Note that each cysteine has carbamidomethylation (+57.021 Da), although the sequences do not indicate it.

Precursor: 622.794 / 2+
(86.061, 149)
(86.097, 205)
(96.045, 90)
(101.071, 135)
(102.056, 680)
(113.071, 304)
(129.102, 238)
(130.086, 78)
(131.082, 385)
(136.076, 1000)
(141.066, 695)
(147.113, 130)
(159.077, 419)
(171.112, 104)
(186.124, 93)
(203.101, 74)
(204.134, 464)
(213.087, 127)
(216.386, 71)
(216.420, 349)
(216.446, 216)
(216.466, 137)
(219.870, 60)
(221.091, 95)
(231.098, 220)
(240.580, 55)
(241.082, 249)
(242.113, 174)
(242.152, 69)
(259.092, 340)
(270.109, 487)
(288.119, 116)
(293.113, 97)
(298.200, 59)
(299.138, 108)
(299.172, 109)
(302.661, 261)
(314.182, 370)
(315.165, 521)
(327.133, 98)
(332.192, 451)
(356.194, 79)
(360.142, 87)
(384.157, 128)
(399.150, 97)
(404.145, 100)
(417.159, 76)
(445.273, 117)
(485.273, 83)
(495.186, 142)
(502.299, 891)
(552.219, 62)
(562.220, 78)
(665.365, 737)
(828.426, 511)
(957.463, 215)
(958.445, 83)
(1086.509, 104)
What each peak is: L/I immonium 86.097, Q immonium 101.071, E immonium 102.056, y1-H2O 129.102, y1-NH3 130.086, a2 131.082, Y immonium 136.076, b2-H2O 141.066, y1 147.113, b2 159.077, internal GL 171.112, y2-H2O 186.124, internal TE-CO 203.101, y2 204.134, internal TE-H2O 213.087, internal YG 221.091, internal TE 231.098, internal EE-H2O 241.082, internal LQ 242.152, internal EE 259.092, b3-H2O 270.109, b3 288.119, internal EY 293.113, internal YY-CO 299.138, internal GLQ 299.172, y3-H2O 314.182, y3-NH3 315.165, internal YY 327.133, y3 332.192, internal GLQG 356.194, internal TEE 360.142, internal YYG 384.157, b4-H2O 399.150, b4 417.159, y4 445.273, y5-NH3 485.273, y5 502.299, b5-H2O 562.220, y6 665.365, y7 828.426, y8 957.463, y9 1086.509
Peptide call: GTEEYYGLQGK
Conf.: 0.99
Runners-up: none
Monoisotopic mass: 1243.5721 Da
Explained intensity: 83%
Bonds covered: 9 of 10
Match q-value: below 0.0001
Protein: 2 amino 3 ketobutyrate coenzyme A ligase (EmuJ_000107200, A0A087VY86)
Location: 246-256
Taxon: Echinococcus multilocularis
Observed mass: 1243.573 Da
Order not shown by the fragments: G1-T2

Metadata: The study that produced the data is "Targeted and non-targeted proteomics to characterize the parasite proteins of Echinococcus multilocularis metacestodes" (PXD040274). The sample was sourced from Echinococcus multilocularis. Recorded for this sample: material: metacestode vesicle tissue; method: nanoLC C18, Q Exactive, data-dependent label-free. Digestion: trypsin. Fragmentation used: HCD.